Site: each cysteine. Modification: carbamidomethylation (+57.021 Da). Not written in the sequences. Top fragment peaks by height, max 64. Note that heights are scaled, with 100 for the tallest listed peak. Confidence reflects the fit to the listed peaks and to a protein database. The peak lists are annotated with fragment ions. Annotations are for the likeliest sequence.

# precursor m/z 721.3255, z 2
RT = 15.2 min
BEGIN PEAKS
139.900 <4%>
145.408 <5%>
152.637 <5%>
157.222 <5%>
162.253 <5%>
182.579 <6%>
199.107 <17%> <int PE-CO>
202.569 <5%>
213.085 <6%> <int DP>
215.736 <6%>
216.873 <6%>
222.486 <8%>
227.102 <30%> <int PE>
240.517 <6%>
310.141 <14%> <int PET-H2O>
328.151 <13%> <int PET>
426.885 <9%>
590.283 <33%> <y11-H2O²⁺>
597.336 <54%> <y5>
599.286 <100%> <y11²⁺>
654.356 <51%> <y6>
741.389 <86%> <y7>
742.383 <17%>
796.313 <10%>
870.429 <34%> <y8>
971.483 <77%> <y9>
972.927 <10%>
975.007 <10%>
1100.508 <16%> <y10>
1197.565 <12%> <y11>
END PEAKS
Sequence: EDPETESGPPVER
Confidence in the match: 99%
Modifications: none
Chemical formula: C59H92N16O26
Calculated mass: 1440.6369 Da
Precursor error: -0.3 ppm
Matched intensity: 82%
Taxon: Homo sapiens
Precursor neutral mass: 1440.636 Da
Residues whose order the peaks leave open: E1-D2, P9-R13

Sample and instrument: Biological source: Homo sapiens. Ion dissociation was performed by HCD.